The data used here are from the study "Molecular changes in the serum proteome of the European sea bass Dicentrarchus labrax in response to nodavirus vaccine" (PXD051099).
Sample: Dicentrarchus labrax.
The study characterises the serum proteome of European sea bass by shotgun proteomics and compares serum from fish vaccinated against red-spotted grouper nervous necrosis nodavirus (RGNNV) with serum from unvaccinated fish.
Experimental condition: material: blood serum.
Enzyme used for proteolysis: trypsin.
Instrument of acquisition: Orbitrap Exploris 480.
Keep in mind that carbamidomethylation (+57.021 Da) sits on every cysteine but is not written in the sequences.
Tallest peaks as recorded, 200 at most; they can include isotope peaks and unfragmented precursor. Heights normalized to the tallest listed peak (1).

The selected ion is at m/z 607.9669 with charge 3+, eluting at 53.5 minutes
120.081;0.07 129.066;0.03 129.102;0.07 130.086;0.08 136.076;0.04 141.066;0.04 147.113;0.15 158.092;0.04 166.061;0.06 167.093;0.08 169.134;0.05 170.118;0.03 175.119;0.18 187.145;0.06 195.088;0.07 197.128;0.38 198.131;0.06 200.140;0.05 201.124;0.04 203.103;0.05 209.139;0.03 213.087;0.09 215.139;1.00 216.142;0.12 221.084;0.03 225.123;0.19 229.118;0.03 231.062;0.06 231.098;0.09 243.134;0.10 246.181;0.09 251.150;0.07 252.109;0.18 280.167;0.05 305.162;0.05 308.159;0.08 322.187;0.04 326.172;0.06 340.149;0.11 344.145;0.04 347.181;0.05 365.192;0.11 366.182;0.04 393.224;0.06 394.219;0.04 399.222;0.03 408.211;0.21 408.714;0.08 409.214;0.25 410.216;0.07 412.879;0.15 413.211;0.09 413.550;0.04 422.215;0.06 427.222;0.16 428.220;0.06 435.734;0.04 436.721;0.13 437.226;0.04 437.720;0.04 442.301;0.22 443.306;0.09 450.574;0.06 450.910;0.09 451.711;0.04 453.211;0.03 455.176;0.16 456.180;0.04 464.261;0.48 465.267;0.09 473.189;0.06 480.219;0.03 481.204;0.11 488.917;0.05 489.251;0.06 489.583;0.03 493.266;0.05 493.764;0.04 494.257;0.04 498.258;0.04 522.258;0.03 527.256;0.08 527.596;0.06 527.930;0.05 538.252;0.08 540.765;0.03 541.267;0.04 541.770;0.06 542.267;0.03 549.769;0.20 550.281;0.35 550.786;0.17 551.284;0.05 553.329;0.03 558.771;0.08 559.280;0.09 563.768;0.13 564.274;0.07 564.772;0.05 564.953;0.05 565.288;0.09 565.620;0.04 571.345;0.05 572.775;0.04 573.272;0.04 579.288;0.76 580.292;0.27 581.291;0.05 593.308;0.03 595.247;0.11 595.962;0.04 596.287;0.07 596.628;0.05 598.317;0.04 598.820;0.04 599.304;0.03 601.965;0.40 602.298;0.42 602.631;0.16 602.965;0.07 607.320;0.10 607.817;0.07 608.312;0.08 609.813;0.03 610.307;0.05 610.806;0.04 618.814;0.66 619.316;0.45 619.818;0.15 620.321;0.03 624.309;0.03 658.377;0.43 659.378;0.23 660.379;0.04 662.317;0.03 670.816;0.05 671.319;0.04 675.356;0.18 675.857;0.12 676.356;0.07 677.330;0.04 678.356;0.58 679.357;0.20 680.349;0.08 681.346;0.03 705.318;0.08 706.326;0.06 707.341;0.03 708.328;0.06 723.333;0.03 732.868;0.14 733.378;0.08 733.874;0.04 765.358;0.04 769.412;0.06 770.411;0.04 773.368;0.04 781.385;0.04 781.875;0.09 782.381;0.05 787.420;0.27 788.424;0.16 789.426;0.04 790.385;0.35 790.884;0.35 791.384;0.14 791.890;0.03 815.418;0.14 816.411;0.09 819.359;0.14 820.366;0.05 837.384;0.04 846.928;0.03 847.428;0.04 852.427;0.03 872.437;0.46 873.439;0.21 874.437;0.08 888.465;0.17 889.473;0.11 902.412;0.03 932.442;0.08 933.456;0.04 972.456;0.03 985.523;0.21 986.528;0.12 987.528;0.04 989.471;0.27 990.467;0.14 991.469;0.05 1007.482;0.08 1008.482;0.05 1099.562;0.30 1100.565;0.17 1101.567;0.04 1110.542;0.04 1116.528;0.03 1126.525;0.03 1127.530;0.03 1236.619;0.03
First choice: ELDDIHNIGHVDAAFR (confidence 0.99)
Mods: none | Chemical formula: C79H120N24O26 | Calculated mass: 1820.8806 Da | Precursor mass error: -0.9 ppm | Intensity explained: 67% | Precursor neutral mass: 1820.879 Da
Fragment ions: 120.081 immonium F, 158.092 y1-17, 167.093 int. GH-28, 175.119 y1, 195.088 int. GH, 201.124 int. LD-28, 215.139 a2, 216.142 a2+i, 225.123 b2-18, 229.118 int. LD, 231.062 int. DD, 243.134 b2, 251.150 int. IH, 252.109 int. HN, 305.162 y2-17, 322.187 y2, 340.149 b3-18, 344.145 int. LDD, 365.192 int. IHN, 393.224 y3, 408.211 y7(2+), 408.714 y7(2+)+i, 422.215 int. HNIG, 436.721 y8(2+), 437.226 y8(2+)+i, 455.176 b4-18, 456.180 b4-18+i, 464.261 y4, 465.267 y4+i, 473.189 b4, 480.219 int. DIHN, 481.204 int. DDIH, 488.917 y13(3+), 489.251 y13(3+)+i, 489.583 y13(3+)+2i, 493.266 y9(2+), 493.764 y9(2+)+i, 527.256 y14(3+), 541.770 y10-17(2+), 542.267 y10-17(2+)+i, 550.281 y10(2+), 550.786 y10(2+)+i, 551.284 y10(2+)+2i, 563.768 b10-18(2+), 564.274 b10-18(2+)+i, 564.772 b10-18(2+)+2i, 564.953 y15(3+), 565.288 y15(3+)+i, 565.620 y15(3+)+2i, 572.775 b10(2+), 573.272 b10(2+)+i, 579.288 y5, 580.292 y5+i, 581.291 y5+2i, 601.965 parent-18(3+), 602.298 parent-18(3+)+i, 602.631 parent-18(3+)+2i, 602.965 parent-18(3+)+3i, 609.813 y11-18(2+), 610.307 y11-17(2+), 610.806 y11-17(2+)+i, 618.814 y11(2+), 619.316 y11(2+)+i, 619.818 y11(2+)+2i, 620.321 y11(2+)+3i, 670.816 b12-18(2+), 671.319 b12-18(2+)+i, 675.356 y12(2+), 675.857 y12(2+)+i, 676.356 y12(2+)+2i, 678.356 y6, 679.357 y6+i, 705.318 b6-18, 706.326 b6-18+i, 723.333 b6, 732.868 y13(2+), 781.385 y14-18(2+), 781.875 y14-17(2+), 782.381 y14-17(2+)+i, 790.385 y14(2+), 790.884 y14(2+)+i, 791.384 y14(2+)+2i, 791.890 y14(2+)+3i, 815.418 y7, 819.359 b7-18, 820.366 b7-18+i, 846.928 y15(2+), 847.428 y15(2+)+i, 872.437 y8, 873.439 y8+i, 874.437 y8+2i, 932.442 b8-18, 985.523 y9, 986.528 y9+i, 987.528 y9+2i, 989.471 b9-18, 990.467 b9-18+i, 991.469 b9-18+2i, 1007.482 b9, 1008.482 b9+i, 1099.562 y10, 1100.565 y10+i, 1101.567 y10+2i, 1126.525 b10-18, 1127.530 b10-18+i, 1236.619 y11